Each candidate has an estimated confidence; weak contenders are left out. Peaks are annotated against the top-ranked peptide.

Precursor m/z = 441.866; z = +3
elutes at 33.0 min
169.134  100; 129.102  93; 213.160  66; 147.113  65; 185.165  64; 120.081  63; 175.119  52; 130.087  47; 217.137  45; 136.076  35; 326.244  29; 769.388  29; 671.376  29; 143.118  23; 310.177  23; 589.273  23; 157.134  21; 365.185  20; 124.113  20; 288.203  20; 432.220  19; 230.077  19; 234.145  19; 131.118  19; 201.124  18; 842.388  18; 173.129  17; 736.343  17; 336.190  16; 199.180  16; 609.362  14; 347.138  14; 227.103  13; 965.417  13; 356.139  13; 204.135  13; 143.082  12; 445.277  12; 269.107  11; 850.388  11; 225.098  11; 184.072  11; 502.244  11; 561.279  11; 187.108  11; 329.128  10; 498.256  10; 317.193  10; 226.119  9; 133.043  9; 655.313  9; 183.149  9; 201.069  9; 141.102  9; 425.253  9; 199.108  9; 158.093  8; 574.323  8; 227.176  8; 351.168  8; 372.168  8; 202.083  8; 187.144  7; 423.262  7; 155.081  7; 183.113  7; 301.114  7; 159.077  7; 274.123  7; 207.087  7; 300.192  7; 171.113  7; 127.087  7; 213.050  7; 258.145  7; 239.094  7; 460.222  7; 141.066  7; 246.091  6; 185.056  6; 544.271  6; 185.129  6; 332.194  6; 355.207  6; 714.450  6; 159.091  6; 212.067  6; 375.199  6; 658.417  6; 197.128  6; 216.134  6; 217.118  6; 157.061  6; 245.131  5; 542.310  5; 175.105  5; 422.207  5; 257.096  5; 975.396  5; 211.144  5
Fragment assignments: 120.08 imm. F | 129.10 y1-H2O+ | 130.09 y1-NH3+ | 147.11 y1+ | 216.13 y2-H2O+ | 217.12 y2-NH3+ | 217.14 a2+ | 234.15 y2+ | 245.13 b2+ | 356.14 int SHM | 365.19 y3+ | 372.17 int FSH | 502.24 y4+ | 589.27 y5+ | 736.34 y6+ | 850.39 y7+ | 965.42 y8+
Likeliest peptide: IMNDNFSHMSK
Probability: 0.99
PTMs: none
Chemical formula: C55H86N16O18S2
Calculated monoisotopic mass: 1322.5747 Da
Backbone bonds with an ion: 9 of 10
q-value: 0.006
Stretches of unproven order: I1-M2

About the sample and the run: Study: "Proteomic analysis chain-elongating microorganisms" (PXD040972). Sample conditions: organism: Clostridium kluyveri-dominated enrichment culture; material: cell pellet; medium: mineral medium. Proteins were cut into peptides with trypsin. Fragmentation: HCD; instrument: Q Exactive.